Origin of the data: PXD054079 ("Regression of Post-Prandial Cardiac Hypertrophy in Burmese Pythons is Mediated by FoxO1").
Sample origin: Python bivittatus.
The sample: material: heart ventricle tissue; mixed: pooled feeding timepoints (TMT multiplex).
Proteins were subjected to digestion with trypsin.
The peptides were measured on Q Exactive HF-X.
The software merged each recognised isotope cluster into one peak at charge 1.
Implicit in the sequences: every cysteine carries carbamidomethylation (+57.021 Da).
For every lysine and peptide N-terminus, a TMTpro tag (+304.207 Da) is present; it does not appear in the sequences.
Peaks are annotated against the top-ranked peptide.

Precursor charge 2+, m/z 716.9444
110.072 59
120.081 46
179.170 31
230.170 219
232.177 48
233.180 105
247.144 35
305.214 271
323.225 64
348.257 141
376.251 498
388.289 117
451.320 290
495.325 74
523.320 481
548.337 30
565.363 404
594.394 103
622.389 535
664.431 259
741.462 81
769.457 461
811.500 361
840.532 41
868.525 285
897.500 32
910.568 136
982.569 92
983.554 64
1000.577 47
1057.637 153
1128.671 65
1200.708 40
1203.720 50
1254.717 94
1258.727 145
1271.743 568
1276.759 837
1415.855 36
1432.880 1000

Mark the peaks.
y1 (451.320), y2 (565.363), y3 (664.431), y4 (811.500), y5 (910.568), y6 (1057.637), b1 (376.251), b2 (523.320), b3 (622.389), b4 (769.457), b5 (868.525), b6 (982.569), y2-NH3 (548.337), a1 (348.257), a2 (495.325), a3 (594.394), a4 (741.462), a5 (840.532), parent (1432.880), internal FV (247.144), Imm-F (120.081), cleaved tag (305.214)

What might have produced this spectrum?
AFVFVNK
ID confidence: 99%
Other possibilities: none found